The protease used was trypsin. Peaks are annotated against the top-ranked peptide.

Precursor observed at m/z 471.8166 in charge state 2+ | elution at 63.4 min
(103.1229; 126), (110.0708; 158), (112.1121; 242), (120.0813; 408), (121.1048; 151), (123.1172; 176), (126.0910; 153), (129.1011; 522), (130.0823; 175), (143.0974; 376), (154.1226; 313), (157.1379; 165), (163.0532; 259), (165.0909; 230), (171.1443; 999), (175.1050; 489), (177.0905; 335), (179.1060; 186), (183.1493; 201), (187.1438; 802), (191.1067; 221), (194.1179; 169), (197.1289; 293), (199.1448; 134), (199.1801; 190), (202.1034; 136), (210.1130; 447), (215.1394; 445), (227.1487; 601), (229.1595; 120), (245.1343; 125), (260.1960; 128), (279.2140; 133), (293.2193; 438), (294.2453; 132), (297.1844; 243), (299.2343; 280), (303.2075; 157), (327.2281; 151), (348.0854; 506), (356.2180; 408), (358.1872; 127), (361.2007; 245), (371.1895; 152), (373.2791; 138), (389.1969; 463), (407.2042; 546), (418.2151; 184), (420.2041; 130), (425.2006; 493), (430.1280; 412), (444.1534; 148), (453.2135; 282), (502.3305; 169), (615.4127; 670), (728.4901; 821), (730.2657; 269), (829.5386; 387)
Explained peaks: 260.1960 is y2 +LK, 373.2791 is y3 +I, 502.3305 is y4 +E, 615.4127 is y5 +L, 728.4901 is y6 +I, 829.5386 is y7 +T, 215.1394 is b2 +LT, 129.1011 is y1-H2O, 197.1289 is b2-H2O, 187.1438 is a2, 356.2180 is int. ILE
Rank 1: LTILEILK
Confidence: 30%
Other contenders: ITILELLK (30%); LTLIELLK (30%)
These differ only by I and L, which have the same mass.
Measured neutral mass: 941.619 Da